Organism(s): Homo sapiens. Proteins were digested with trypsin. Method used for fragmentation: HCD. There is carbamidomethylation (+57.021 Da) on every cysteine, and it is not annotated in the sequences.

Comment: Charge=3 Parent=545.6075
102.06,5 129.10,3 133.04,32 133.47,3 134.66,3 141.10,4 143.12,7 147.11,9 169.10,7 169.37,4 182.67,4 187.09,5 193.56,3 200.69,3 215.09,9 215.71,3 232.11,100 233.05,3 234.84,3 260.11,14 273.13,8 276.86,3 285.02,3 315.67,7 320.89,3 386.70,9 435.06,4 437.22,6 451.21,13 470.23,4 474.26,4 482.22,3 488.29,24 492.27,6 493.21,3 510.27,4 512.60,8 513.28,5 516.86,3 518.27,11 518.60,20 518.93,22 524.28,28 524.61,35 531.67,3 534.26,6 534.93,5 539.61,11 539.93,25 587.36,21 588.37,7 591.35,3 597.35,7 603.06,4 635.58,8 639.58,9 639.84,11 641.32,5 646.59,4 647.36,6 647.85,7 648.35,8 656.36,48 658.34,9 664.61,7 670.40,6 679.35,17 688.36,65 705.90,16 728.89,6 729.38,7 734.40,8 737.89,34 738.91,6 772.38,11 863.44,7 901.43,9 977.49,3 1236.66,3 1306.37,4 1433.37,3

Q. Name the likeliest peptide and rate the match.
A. CVERINEM[Oxidation]VNRAK (very high)

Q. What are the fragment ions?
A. Imm-E (102.06) | y1-H2O (129.10) | a1 (133.04) | y1 (147.11) | a2 (232.11) | b2 (260.11) | b4++ (273.13) | b6++ (386.70) | b7++ (451.21) | y4 (488.29) | y12+++ (492.27) | internal ERIN (513.28) | parent-CH4SO+++ (524.28) | parent-CH4SO+++ iso1 (524.61) | parent-H2O+++ (539.61) | parent-NH3+++ (539.93) | y5 (587.36) | b5-NH3 (641.32) | y11-CH4SO++ (656.36) | b5 (658.34) | y6-CH4SO (670.40) | y11-H2O++ (679.35) | y11++ (688.36) | y12-CH4SO++ (705.90) | y12-H2O++ (728.89) | y12-NH3++ (729.38) | y6 (734.40) | y12++ (737.89) | b6 (772.38) | y7 (863.44) | b7 (901.43) | y8 (977.49)